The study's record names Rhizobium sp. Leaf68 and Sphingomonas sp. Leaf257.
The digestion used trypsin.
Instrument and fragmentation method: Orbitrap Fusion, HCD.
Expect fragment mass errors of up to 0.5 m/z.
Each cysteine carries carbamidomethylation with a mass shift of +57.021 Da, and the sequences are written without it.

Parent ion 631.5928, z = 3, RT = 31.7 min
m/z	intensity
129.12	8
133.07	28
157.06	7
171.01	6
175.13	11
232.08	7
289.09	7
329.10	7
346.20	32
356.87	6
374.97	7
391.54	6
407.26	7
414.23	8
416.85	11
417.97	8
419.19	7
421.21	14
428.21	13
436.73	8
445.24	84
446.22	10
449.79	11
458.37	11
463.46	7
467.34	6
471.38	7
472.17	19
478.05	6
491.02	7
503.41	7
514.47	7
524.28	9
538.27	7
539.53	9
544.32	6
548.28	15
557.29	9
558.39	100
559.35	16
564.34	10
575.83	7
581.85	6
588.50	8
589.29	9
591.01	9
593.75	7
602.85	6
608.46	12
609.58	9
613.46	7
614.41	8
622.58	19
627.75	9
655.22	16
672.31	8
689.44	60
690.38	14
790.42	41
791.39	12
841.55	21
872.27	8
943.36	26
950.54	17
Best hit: GCDHGQCGACTMLVNGR
How sure: 99%
Other candidates: nothing close
Monoisotopic mass: 1891.7546 Da
Mass error: +1.0 ppm
Backbone bonds with an ion: 10 of 16
Protein: 2Fe-2S iron-sulfur cluster-binding protein (N4G62_02780, A0ABU5LLY9)
Residues: 36-52
Observed mass: 1891.757 Da
Order taken from the database: G1-Q6, C7-G8
Ion assignments: y1-H2O at 157.06 | y1 at 175.13 | y2 at 232.08 | y3 at 346.20 | y4-NH3 or b8-NH3^2 at 428.21 | b8^2 at 436.73 | y4 at 445.24 | y4 isotope at 446.22 | b9^2 at 472.17 | y5 at 558.39 | y5 isotope at 559.35 | b11-H2O^2 at 593.75 | b11^2 at 602.85 | b6 at 655.22 | y6 at 689.44 | y6 isotope at 690.38 | y7 at 790.42 | y7 isotope at 791.39 | b8 at 872.27 | b9 at 943.36 | y8 at 950.54